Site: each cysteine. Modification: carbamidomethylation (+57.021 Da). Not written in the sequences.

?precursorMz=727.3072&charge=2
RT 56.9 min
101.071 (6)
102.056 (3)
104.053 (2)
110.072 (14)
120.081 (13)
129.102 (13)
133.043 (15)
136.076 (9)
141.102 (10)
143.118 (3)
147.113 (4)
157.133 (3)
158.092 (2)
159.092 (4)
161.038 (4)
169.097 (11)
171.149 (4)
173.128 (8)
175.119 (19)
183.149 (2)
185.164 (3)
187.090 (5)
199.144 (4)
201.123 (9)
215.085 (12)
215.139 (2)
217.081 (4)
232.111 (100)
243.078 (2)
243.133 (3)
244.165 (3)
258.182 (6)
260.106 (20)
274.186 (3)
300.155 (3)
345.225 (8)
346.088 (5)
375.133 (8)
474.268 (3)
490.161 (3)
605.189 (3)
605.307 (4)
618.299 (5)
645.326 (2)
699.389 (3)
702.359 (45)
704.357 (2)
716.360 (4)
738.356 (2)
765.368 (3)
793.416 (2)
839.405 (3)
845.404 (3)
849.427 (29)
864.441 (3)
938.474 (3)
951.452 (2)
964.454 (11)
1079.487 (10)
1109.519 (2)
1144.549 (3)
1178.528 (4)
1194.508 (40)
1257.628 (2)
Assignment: CVDDDFPMEAVR
Estimated confidence: 99%
Modified residues: only the fixed ones
Calculated monoisotopic mass: 1452.6014 Da
Mass error: -1.0 ppm
Explained intensity: 64%
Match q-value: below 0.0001
Source protein: Exodeoxyribonuclease III (BHS09_25950, A0AAE6G365)
Protein positions: 37-48
Protein's organism: Myxococcus xanthus
Observed mass: 1452.600 Da
Stretches of unproven order: C1-V2
Annotated peaks: 175.119: y1, 274.186: y2, 345.225: y3, 474.268: y4, 605.307: y5, 702.359: y6, 849.427: y7, 964.454: y8, 1079.487: y9, 1194.508: y10, 260.106: b2, 375.133: b3, 490.161: b4, 605.189: b5, 158.092: y1-NH3, 133.043: a1, 232.111: a2, 300.155: int. EAV, 346.088: int. DDD, 102.056: immonium E, 104.053: immonium M, 120.081: immonium F

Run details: Sample source (organism): Myxococcus xanthus DK 1622. Experimental condition: strain: DK1622 derivative. The enzyme used for digestion was trypsin. For these measurements the instrument was Q Exactive.